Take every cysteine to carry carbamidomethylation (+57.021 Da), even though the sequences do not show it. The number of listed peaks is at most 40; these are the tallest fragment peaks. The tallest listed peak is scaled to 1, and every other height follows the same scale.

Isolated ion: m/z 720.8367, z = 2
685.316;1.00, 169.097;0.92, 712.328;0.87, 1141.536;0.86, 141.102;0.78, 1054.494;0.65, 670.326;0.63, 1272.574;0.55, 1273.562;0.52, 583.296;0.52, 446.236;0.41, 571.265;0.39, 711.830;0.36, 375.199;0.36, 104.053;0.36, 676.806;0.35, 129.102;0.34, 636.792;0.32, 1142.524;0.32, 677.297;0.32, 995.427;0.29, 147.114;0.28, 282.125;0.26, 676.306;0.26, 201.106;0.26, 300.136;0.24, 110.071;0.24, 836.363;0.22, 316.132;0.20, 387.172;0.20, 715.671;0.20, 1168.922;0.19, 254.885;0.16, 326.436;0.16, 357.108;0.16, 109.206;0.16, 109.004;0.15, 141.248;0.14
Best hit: APMSGNNVSHANNK 99%
Error: +0.9 ppm | Backbone bonds with an ion: 9 of 13 | Protein match: Large ribosomal subunit protein bL28 (rpmB, Q2T0G3) | Location: 11-24 | Organism: Burkholderia thailandensis | Measured neutral mass: 1439.659 Da | Order not shown by the fragments: G5-V8
Peak assignments: 104.053 immonium M, 110.071 immonium H, 129.102 y1-H2O, 141.102 a2, 147.114 y1, 169.097 b2, 282.125 b3-H2O, 300.136 b3, 316.132 internal PMS, 375.199 y3, 387.172 b4, 446.236 y4, 571.265 y11^2+, 583.296 y5, 636.792 y12^2+, 670.326 y6, 676.306 y13-H2O^2+, 676.806 y13-NH3^2+, 685.316 y13^2+, 711.830 precursor-H2O^2+, 712.328 precursor-NH3^2+, 995.427 b10, 1054.494 y10, 1141.536 y11, 1272.574 y12

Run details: Species listed for the study: Homo sapiens and Burkholderia thailandensis. Peptides were produced with trypsin as the protease. MS used: Q Exactive.